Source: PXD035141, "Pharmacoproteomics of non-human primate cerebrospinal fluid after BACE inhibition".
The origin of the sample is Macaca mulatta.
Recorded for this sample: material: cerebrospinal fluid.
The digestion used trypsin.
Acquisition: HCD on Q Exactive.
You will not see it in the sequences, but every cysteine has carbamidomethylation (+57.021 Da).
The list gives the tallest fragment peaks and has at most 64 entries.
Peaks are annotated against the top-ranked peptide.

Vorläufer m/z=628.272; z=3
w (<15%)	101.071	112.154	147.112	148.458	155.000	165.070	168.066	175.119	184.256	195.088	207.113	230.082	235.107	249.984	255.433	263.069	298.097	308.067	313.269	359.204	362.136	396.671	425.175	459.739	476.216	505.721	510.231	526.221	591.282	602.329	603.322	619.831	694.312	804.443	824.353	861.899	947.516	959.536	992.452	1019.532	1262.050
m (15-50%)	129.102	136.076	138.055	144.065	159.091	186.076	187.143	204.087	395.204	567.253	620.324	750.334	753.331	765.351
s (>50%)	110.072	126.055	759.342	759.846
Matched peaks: 110.072 -> imm. H | 136.076 -> imm. Y | 138.055 -> HexNAc fragment oxonium | 144.065 -> HexNAc fragment oxonium | 159.091 -> imm. W | 168.066 -> HexNAc-2H2O oxonium | 175.119 -> y1 | 186.076 -> HexNAc-H2O oxonium | 195.088 -> b2 | 204.087 -> HexNAc oxonium | 395.204 -> y3 | 425.175 -> b4 | 476.216 -> b9^2 | 510.231 -> y4 | 526.221 -> b5 | 567.253 -> y5 | 694.312 -> b7 | 753.331 -> y6 | 759.342 -> Y0^2 | 759.846 -> Y0^2 M+1 | 765.351 -> b8 | 824.353 -> y7 | 992.452 -> y9
Candidates, best first:
1) HGTETPAAWGDGYR with O-linked sugar of composition HexNAc1Hex1 (+365.132 Da); the site is not settled: probable
Measured neutral mass: 1881.794 Da